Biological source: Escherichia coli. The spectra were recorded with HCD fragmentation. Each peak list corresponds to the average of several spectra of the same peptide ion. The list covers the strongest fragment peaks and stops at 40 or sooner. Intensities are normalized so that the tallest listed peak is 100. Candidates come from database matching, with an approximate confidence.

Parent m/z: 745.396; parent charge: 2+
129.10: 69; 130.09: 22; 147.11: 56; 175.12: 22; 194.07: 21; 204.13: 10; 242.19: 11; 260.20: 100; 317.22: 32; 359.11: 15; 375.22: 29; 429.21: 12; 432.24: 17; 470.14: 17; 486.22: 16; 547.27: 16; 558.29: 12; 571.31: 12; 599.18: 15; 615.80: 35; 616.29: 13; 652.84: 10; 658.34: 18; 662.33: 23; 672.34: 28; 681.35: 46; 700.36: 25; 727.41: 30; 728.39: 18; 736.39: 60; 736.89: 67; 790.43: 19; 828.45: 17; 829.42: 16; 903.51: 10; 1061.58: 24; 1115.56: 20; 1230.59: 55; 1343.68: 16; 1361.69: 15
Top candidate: KGNEGTIKTADDLK
Confidence in the match: confident, 99%
Mods: none
Formula: C62H108N18O24
Theoretical neutral mass: 1488.7784 Da
Assignments:
  260.20 y2
  129.10 y1-H2O
  736.89 precursor-NH3²⁺
  736.39 precursor-H2O²⁺
  147.11 y1
  1230.59 b12
  681.35 y13²⁺
  615.80 b12²⁺
  375.22 y3
  672.34 b13²⁺
  700.36 b7
  1061.58 y10
  662.33 y6
  130.09 y1-NH3
  1115.56 b11
  790.43 y7
  828.45 b8
  1343.68 b13
  1361.69 y13
  616.29 b12²⁺ isotope
  558.29 b11²⁺
  429.21 b4
  242.19 y2-H2O
  903.51 y8
  652.84 y12²⁺